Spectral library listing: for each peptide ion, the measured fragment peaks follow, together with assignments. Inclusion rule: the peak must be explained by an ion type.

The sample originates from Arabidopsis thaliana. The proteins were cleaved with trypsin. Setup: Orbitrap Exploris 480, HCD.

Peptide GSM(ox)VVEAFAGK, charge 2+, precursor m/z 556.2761
  120.081	47.62% <imm. F>
  129.102	100.00% <y(1)-H2O>
  130.086	28.52% <y(1)-NH3>
  147.113	52.09% <y(1)>
  186.123	13.77% <y(2)-H2O>
  204.133	42.67% <y(2)>
  274.084	20.84% <b(3)-H2O>
  275.171	40.94% <y(3)>
  292.096	35.02% <b(3)>
  422.238	19.66% <y(4)>
  493.271	17.51% <y(5)>
  622.317	50.29% <y(6)>
  721.387	62.86% <y(7)>
  820.451	32.31% <y(8)>
Assignment confidence: 0.99

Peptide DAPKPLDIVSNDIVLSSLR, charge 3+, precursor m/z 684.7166
  159.075	15.65% <a(2)>
  175.119	52.13% <y(1)>
  317.109	24.23% <internal-SND>
  462.264	38.10% <y(4)>
  575.354	65.73% <y(5)>
  674.416	100.00% <y(6)>
  737.377	44.85% <b(7)>
  787.497	32.26% <y(7)>
  850.463	40.10% <b(8)>
  902.530	20.55% <y(8)>
  1103.592	31.30% <y(10)>
  1265.627	24.31% <b(12)>
Assignment confidence: 0.99